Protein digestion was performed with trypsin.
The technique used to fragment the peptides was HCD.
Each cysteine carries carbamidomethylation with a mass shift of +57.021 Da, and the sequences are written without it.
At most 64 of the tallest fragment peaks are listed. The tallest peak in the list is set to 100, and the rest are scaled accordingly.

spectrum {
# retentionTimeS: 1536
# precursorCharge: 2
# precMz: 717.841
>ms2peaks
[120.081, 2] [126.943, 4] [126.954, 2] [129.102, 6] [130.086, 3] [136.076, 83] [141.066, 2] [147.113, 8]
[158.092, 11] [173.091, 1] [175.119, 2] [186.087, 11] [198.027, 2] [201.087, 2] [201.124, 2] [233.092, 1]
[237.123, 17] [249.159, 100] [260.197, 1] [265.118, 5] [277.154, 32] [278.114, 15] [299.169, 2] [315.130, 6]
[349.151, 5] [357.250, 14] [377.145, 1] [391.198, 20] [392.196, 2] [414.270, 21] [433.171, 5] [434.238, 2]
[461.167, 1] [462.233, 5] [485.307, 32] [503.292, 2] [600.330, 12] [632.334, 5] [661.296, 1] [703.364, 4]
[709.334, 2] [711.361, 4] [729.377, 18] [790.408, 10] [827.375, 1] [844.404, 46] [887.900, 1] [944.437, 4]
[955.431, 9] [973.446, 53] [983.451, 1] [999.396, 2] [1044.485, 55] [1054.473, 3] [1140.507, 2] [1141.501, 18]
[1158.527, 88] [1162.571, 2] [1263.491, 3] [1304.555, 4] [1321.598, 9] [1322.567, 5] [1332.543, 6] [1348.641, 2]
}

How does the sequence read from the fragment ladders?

The precursor at m/z 717.841 with charge 2+ has a neutral mass of 1433.667 Da.

y fragments, read from the C-terminus, starting with one water and one proton (19.018):
y1 147.113: +128.095 = K
y2 260.197: +113.084 = L/I
y3 357.250: +97.053 = P
y4 414.270: +57.020 = G
y5 485.307: +71.037 = A
y6 600.330: +115.023 = D
y7 729.377: +129.047 = E
y8 844.404: +115.027 = D
y9 973.446: +129.042 = E
y10 1044.485: +71.039 = A
y11 1158.527: +114.042 = N
y12 1321.598: +163.071 = Y
MH+ minus the last y ion: 113.08 = L/I

b series, read from the N-terminus, starting from a proton (1.007):
b2 277.154: +276.147 = a gap that may be L/I + Y (this step gives no order)
b3 391.198: +114.044 = N
b4 462.233: +71.035 = A

With a calculated mass of 1433.667 Da, LYNAEDEDAGPLK is the matched peptide. The masses do not tell L from I, so that choice is not read from the ladders.

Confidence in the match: confident, 99%
Assigned peaks:
m/z 129.10: y1-H2O+
m/z 130.09: y1-NH3+
m/z 136.08: imm(Y)
m/z 147.11: y1+
m/z 158.09: internal-NA-CO
m/z 173.09: internal-AE-CO
m/z 186.09: internal-NA
m/z 201.09: internal-AE
m/z 249.16: a2+
m/z 260.20: y2+
m/z 277.15: b2+
m/z 278.11: internal-YN
m/z 315.13: internal-NAE
m/z 349.15: internal-YNA
m/z 357.25: y3+
m/z 391.20: b3+
m/z 414.27: y4+
m/z 434.24: a4+
m/z 462.23: b4+
m/z 485.31: y5+
m/z 600.33: y6+
m/z 661.30: y12++
m/z 709.33: precursor-NH3++
m/z 711.36: y7-H2O+
m/z 729.38: y7+
m/z 827.38: y8-NH3+
m/z 844.40: y8+
m/z 955.43: y9-H2O+
m/z 973.45: y9+
m/z 1044.49: y10+
m/z 1140.51: y11-H2O+
m/z 1141.50: y11-NH3+
m/z 1158.53: y11+
m/z 1304.56: y12-NH3+
m/z 1321.60: y12+